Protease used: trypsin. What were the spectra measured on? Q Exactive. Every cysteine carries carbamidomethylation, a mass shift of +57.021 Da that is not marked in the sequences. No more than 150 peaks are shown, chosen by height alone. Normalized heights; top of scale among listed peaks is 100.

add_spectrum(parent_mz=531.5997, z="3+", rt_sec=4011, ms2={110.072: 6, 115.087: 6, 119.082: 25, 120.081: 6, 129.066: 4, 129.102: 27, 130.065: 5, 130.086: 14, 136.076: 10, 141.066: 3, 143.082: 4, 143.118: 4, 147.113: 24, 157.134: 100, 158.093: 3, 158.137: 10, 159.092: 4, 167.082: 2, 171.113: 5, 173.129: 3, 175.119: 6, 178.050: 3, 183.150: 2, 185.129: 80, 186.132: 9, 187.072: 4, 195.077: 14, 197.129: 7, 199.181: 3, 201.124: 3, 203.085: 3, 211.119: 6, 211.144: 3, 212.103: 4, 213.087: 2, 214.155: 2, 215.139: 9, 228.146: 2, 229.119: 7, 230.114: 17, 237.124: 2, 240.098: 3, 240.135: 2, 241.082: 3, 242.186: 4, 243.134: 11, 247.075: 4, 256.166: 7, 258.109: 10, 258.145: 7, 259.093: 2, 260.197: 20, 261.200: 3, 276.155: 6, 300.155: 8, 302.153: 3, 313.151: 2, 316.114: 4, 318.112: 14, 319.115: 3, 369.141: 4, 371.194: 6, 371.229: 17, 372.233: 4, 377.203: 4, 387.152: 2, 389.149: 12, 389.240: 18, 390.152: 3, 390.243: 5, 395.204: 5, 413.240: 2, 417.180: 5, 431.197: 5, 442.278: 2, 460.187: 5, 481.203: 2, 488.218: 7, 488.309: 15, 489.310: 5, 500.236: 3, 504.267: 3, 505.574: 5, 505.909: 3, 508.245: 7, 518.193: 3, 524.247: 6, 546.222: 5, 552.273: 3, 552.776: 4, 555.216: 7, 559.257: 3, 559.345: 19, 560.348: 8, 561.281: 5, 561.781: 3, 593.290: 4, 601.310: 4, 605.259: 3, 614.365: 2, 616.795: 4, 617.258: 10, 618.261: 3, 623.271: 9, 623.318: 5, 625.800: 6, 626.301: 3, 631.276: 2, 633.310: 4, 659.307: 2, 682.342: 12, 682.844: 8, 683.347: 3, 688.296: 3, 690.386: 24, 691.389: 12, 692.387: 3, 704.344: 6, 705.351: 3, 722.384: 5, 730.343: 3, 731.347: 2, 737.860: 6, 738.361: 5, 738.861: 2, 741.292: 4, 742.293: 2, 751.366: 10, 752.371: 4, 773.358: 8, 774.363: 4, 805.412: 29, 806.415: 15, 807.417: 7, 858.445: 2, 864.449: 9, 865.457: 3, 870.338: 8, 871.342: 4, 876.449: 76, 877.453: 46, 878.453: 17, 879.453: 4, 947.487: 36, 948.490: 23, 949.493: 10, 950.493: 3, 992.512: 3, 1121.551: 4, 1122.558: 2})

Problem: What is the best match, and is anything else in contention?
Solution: TQLEEQLKDMTEK, probability 0.99

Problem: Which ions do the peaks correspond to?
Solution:
m/z 129.10: y1-H2O
m/z 147.11: y1
m/z 230.11: b2
m/z 130.09: y1-NH3
m/z 682.34: y11²⁺
m/z 751.37: y6
m/z 623.27: y5
m/z 864.45: y7
m/z 682.84: y11²⁺ 13C
m/z 508.25: y4
m/z 258.15: y2-H2O
m/z 276.16: y2
m/z 737.86: y12-NH3²⁺
m/z 625.80: y10²⁺
m/z 561.28: y9²⁺
m/z 738.36: y12-NH3²⁺ 13C
m/z 377.20: y3
m/z 212.10: b2-H2O
m/z 752.37: y6 13C
m/z 1121.55: y9
m/z 552.78: y9-H2O²⁺ 13C
m/z 616.80: y10-H2O²⁺
m/z 683.35: y11²⁺ 13C2
m/z 605.26: y5-H2O
m/z 626.30: y10²⁺ 13C
m/z 552.27: y9-H2O²⁺
m/z 865.46: y7 13C
m/z 992.51: y8
m/z 561.78: y9²⁺ 13C
m/z 213.09: b2-NH3
m/z 738.86: y12-NH3²⁺ 13C2
m/z 1122.56: y9 13C